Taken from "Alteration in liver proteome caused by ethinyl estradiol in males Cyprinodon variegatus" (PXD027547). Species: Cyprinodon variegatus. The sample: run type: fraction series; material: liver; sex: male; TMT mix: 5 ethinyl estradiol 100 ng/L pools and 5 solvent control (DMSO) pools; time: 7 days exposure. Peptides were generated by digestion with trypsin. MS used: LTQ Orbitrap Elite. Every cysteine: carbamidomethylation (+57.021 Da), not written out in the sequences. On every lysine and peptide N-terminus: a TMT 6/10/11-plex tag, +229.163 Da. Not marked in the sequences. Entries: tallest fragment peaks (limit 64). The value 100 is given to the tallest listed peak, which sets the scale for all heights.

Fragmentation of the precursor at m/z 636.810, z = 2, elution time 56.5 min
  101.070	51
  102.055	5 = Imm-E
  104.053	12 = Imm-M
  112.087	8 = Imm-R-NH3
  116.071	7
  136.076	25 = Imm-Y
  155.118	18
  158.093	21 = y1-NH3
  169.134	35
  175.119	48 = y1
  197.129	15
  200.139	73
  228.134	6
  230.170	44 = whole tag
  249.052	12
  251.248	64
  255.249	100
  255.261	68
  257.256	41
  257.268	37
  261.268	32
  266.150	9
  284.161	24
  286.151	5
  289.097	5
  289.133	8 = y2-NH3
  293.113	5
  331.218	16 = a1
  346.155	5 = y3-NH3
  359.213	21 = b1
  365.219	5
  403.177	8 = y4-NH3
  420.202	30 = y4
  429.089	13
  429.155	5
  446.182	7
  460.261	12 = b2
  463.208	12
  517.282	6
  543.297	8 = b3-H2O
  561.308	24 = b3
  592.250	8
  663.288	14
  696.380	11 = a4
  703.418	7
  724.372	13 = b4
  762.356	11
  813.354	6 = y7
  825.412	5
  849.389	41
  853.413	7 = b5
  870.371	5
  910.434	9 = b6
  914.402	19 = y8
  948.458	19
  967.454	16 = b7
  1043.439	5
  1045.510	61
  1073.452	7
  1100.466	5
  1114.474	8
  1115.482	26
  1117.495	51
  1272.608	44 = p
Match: ETTYEGGMR (0.99)
Calculated mass: 1271.6019 Da
Intensity explained: 31%
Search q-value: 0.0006
Order not shown by the fragments: none